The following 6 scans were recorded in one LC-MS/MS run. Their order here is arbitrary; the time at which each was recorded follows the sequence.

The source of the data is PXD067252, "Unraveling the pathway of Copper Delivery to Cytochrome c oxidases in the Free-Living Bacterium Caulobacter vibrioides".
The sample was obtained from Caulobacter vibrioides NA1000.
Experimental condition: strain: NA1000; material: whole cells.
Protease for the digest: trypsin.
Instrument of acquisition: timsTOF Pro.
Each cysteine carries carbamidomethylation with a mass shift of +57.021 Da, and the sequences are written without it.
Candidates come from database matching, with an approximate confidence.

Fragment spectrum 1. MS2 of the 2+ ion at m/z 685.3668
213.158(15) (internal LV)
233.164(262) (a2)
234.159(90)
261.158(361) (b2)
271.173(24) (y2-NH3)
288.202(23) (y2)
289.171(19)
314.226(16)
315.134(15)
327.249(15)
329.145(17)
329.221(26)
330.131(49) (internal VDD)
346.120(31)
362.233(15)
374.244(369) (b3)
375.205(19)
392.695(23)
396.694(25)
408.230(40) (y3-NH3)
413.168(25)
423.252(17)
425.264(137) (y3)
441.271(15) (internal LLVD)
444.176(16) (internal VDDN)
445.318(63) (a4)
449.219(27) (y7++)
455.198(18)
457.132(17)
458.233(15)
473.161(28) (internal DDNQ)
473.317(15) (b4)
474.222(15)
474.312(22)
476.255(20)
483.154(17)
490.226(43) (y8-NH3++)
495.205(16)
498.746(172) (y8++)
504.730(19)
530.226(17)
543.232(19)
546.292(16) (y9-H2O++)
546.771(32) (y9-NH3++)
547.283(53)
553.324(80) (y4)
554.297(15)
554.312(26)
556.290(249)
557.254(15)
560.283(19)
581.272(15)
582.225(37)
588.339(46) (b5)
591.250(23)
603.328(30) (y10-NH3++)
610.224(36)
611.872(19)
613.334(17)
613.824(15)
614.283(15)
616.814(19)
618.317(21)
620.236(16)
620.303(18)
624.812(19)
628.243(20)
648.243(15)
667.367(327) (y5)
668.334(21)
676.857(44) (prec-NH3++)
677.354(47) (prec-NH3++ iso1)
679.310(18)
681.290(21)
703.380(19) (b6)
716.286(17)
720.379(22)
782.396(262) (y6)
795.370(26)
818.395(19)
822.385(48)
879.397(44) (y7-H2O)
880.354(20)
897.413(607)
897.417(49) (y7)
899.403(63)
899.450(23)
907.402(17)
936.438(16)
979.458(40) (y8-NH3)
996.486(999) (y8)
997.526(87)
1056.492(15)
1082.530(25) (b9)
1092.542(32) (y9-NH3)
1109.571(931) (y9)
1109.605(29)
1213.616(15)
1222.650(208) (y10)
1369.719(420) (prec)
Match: FLLVDDNQHIR (confident)
Eluted at 33.2 min

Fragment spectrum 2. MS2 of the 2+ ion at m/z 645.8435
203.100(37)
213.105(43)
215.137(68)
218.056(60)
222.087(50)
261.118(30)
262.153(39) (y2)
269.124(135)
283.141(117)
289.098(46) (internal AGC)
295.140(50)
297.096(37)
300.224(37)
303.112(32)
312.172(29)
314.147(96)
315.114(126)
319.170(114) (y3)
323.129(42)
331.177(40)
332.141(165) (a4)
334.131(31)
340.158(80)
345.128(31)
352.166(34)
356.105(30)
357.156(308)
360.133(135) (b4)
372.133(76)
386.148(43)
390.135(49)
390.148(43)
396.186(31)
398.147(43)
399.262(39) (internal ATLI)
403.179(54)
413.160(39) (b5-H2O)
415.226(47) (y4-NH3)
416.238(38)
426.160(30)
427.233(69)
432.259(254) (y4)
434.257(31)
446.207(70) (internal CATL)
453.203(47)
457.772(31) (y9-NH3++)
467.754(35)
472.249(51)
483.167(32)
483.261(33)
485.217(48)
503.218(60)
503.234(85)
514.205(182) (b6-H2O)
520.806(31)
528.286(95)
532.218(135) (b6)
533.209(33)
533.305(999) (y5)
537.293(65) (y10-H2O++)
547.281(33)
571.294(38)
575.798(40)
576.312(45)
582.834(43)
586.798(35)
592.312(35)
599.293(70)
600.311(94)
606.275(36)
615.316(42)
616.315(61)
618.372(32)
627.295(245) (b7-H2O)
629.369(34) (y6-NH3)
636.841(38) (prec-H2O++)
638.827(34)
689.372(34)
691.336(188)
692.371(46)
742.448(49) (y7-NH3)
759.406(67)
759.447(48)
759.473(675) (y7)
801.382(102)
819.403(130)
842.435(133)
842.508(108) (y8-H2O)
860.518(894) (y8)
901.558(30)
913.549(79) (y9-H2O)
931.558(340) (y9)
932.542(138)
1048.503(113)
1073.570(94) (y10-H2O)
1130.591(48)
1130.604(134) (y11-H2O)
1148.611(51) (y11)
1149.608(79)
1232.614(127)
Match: AAGCATLITLGSR (confident)
Eluted at 34.5 min

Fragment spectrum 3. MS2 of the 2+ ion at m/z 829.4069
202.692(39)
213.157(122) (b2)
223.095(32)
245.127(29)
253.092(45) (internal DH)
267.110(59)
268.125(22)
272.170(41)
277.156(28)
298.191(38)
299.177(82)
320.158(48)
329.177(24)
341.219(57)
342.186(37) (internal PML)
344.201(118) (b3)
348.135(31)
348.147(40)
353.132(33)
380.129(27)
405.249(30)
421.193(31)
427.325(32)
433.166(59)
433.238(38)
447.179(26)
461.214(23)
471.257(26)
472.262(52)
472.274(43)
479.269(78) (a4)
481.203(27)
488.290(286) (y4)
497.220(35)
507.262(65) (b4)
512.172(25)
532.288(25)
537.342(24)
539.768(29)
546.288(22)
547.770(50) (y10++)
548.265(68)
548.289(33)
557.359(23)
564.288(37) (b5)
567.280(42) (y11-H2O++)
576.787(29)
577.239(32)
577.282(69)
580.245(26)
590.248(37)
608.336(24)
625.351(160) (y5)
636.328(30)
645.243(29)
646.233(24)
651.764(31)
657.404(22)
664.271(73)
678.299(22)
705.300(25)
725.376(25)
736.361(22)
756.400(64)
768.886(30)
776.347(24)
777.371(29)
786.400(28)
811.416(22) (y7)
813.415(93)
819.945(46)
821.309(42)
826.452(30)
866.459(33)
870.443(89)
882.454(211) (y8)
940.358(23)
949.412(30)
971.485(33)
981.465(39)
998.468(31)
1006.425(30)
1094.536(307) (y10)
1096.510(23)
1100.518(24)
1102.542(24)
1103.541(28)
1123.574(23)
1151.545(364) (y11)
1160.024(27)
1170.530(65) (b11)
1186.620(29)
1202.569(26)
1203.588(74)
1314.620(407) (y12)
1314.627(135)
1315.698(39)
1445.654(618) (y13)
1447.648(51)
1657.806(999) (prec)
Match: IVMYGPDAADHPMLK (confident)
Eluted at 33.0 min

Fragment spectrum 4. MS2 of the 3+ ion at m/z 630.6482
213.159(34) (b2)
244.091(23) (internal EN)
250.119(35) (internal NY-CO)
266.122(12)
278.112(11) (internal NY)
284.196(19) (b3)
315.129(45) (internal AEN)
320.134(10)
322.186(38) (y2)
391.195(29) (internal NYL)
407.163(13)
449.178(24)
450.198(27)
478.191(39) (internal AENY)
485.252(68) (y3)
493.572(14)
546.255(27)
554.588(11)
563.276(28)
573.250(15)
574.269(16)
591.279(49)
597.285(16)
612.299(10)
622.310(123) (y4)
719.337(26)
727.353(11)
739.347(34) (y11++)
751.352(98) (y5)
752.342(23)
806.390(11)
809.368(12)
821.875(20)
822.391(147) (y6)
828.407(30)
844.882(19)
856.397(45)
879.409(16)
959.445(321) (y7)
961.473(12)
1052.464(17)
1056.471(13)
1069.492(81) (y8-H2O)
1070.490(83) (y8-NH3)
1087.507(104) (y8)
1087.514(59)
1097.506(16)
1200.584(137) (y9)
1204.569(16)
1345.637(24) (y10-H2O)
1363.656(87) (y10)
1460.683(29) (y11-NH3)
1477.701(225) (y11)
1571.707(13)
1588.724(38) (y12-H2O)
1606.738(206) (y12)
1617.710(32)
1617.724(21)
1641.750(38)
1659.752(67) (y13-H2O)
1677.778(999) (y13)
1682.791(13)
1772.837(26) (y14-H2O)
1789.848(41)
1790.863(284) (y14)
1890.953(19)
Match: VLAENYLQHAEHYFR (confident)
Eluted at 36.8 min

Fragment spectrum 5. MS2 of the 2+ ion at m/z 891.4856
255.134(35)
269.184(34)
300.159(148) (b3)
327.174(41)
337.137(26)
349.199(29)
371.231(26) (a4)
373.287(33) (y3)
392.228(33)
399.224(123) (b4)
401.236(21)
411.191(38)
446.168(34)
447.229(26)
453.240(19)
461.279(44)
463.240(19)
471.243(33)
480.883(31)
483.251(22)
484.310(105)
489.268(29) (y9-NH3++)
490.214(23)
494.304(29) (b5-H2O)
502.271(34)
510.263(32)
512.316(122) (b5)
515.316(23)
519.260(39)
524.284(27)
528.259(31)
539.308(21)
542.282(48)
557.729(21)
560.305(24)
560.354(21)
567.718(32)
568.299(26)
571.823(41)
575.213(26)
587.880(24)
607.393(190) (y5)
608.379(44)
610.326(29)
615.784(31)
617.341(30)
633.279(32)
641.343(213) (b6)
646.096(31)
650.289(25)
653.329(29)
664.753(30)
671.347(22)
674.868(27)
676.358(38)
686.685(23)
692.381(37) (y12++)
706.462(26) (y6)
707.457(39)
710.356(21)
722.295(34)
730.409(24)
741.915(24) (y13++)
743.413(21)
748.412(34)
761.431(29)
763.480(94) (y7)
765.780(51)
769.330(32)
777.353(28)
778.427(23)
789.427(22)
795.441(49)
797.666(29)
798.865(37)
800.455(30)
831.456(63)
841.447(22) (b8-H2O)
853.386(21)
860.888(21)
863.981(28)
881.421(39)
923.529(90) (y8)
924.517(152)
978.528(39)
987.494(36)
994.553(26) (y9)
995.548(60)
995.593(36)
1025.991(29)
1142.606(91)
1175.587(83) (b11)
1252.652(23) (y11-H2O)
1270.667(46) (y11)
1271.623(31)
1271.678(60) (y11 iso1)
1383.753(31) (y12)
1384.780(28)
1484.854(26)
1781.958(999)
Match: GLEVIEFACGVPHLLK (confident)
Eluted at 44.3 min

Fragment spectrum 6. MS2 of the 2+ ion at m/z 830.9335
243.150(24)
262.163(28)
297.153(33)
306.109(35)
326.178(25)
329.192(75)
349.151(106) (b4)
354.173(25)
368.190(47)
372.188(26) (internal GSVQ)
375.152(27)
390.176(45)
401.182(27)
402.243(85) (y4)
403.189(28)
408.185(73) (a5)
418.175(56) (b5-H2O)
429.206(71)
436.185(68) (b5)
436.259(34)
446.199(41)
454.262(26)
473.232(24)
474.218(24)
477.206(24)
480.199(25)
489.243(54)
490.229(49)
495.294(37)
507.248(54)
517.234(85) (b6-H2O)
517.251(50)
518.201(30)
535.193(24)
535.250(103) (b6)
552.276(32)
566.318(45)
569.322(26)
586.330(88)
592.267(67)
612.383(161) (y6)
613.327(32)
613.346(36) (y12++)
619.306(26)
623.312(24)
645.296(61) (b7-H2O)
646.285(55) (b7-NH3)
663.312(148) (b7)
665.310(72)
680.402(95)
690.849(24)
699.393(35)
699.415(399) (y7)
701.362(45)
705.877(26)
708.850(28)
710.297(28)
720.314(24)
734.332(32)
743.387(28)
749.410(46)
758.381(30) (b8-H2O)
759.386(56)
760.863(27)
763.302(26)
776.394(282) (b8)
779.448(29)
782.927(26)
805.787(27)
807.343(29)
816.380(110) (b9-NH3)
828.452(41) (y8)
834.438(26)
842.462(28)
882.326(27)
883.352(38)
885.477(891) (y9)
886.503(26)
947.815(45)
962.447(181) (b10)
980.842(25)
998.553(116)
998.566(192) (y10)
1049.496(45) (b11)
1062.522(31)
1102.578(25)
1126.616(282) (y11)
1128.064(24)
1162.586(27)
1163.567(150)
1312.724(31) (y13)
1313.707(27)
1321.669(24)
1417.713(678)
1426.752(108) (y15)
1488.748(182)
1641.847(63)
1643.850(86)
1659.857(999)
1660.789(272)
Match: AYGGSVQLGESPLGGLR (confident)
Probably mixed in: VAAPGVTVFDDGSIPGR, charge 2, m/z 829.43; its peaks: y3 329.19, b6 495.29, y6 586.33, y7 701.36, y10 1062.52, y11 1163.57
Eluted at 37.6 min